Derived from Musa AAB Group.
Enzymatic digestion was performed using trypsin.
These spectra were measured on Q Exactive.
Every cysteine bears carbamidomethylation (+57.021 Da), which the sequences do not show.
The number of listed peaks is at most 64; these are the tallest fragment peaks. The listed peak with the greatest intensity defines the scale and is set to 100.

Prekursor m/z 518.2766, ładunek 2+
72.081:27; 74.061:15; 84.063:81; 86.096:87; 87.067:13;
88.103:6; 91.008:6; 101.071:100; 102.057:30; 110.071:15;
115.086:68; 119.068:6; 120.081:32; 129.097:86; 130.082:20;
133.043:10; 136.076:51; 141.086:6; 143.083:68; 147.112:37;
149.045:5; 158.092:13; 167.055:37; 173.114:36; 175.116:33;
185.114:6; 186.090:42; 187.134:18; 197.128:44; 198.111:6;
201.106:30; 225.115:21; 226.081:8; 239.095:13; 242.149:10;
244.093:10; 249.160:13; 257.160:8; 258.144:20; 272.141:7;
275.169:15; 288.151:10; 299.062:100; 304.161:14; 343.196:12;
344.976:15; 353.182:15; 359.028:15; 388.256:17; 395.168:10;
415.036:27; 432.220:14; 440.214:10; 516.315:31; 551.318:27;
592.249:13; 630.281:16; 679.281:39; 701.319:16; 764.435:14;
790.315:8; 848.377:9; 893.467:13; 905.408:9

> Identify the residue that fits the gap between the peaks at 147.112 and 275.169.
Gap 128.057: glutamine (Q), residue mass 128.059.

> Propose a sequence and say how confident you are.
{"AAENVYIQK": "99%"}

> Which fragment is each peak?
101.071 -> Imm-Q | 86.096 -> Imm-L/I | 115.086 -> a2+ | 143.083 -> b2+ | 136.076 -> Imm-Y | 147.112 -> y1+ | 72.081 -> Imm-V | 551.318 -> y4+ | 258.144 -> y2-NH3+ | 388.256 -> y3+ | 630.281 -> b6-H2O+ | 275.169 -> y2+ | 764.435 -> y6+ | 893.467 -> y7+ | 257.160 -> y2-H2O+

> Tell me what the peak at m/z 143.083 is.
Assignment for m/z 143.083: b2+, i.e. the first 2 residues (AA), charge 1+.

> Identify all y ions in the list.
y1, y2, y3, y4, y6 and y7.